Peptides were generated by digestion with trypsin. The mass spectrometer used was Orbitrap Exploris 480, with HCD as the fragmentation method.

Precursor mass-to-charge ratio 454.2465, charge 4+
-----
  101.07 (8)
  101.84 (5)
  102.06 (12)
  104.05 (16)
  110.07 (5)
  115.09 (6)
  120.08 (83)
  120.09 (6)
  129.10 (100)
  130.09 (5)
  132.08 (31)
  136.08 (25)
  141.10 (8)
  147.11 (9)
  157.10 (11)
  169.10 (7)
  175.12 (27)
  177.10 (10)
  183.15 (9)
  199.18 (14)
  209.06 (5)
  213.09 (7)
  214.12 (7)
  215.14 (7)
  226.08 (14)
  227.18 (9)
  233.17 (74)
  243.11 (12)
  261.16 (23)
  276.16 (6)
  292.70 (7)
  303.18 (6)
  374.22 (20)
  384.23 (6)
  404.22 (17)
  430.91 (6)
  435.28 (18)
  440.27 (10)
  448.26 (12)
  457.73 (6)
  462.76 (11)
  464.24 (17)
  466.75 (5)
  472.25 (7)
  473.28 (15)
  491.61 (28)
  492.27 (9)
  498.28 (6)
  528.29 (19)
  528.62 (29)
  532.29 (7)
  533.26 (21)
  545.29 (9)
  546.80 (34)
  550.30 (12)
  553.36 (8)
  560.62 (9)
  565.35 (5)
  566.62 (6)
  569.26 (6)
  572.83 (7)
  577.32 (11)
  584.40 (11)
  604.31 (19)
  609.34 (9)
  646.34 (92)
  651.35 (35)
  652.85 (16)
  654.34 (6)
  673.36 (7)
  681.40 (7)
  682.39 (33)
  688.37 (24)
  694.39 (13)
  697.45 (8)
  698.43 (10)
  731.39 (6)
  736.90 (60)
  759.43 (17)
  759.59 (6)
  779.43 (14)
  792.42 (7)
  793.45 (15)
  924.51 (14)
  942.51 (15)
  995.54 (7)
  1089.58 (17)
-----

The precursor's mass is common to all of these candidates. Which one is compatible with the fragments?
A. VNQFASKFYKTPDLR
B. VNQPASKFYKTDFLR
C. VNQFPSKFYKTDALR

VNQPASKFYKTDFLR, option B.

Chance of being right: 99%
Marked peaks:
m/z 175.12: y(1) +R
m/z 435.28: y(3) +FL
m/z 550.30: y(4) +D
m/z 651.35: y(5) +T
m/z 779.43: y(6) +K
m/z 942.51: y(7) +Y
m/z 1089.58: y(8) +F
m/z 545.29: y(8)++
m/z 609.34: y(9)++ +K
m/z 652.85: y(10)++ +S
m/z 688.37: y(11)++ +A
m/z 736.90: y(12)++ +P
m/z 491.61: y(12)+++
m/z 214.12: b(2) +VN
m/z 532.29: y(4)-H2O
m/z 924.51: y(7)-H2O
m/z 462.76: y(7)-H2O++
m/z 792.42: y(13)-NH3++
m/z 384.23: internal-PASK
m/z 101.07: imm(Q)
m/z 120.08: imm(F)
m/z 136.08: imm(Y)